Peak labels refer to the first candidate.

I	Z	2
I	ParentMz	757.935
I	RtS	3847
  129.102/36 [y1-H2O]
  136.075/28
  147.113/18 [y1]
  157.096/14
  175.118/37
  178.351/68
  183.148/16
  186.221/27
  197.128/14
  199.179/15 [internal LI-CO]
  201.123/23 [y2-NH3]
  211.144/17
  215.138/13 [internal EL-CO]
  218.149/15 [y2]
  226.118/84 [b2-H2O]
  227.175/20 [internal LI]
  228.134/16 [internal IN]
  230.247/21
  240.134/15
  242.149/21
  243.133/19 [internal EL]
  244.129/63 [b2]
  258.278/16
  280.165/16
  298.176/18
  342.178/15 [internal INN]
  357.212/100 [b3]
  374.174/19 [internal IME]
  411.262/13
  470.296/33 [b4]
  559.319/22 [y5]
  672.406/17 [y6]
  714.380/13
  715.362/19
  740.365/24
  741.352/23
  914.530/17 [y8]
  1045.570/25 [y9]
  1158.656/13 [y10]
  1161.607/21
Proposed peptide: (carb)-TVLIMELINNIAK
Match probability: 90%
Matched intensity: 57%; Cleavages seen: 8 of 12; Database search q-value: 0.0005; From protein: ATP synthase subunit beta, chloroplastic (atpB, P19366); Residues: 179-191; Order not fixed by the main ion series: T1-V2, E6-L7, N9-I11

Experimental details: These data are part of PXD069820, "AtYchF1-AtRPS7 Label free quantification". The biological source of the sample is Arabidopsis thaliana. Recorded for this sample: material: whole seedlings; time: 11 days old. Cleavage enzyme: trypsin. Instrument: Orbitrap Fusion Lumos; fragmentation: HCD.